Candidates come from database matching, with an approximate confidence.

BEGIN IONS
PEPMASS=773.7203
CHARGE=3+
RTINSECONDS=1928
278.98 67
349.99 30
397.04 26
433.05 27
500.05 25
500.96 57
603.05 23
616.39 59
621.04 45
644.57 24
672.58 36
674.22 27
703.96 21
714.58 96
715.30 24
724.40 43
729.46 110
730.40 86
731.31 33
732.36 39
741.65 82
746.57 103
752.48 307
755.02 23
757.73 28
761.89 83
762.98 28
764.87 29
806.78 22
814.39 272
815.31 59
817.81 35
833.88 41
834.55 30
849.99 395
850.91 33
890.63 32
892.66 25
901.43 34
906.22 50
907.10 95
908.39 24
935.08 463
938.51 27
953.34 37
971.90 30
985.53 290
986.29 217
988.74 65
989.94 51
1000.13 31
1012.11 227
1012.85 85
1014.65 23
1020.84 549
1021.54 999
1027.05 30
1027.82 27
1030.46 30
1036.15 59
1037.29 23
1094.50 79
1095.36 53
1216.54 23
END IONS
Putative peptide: MM[+15.9949]ATGIAGIGLATDSM[+15.9949]SAVKYAK, 70%; alternatively M[+15.9949]MATGIAGIGLATDSM[+15.9949]SAVKYAK, 25%
The doubt is over which residue is modified.
Protein's organism: Trichococcus patagoniensis
Precursor neutral mass: 2318.139 Da
Assignments, assuming the first:
278.98,b2
349.99,b3
703.96,b15 2+
729.46,y14 2+
814.39,y16 2+
849.99,y17 2+
901.43,b10-H2O
935.08,y19 2+
985.53,y20 2+
1012.11,y21-H2O 2+
1012.85,y21-NH3 2+
1020.84,y21 2+
1216.54,y11

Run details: Sample species: Trichococcus patagoniensis. Cells lysed by French press; 40 µg protein run briefly on SDS gel, Coomassie stained, reduced and carbamidomethylated, cut into 4 slices, in-gel trypsin digestion; nanoLC–LTQ-Orbitrap XL MS/MS. The sample: strain: DSM 18806T; material: cells; treatment: growth at 30 °C; extract: French press lysate, in-gel tryptic digest; fraction: gel slice a. The peptides result from digestion with trypsin. Precursors were fragmented using CID. Fragment tolerance: 0.5 m/z.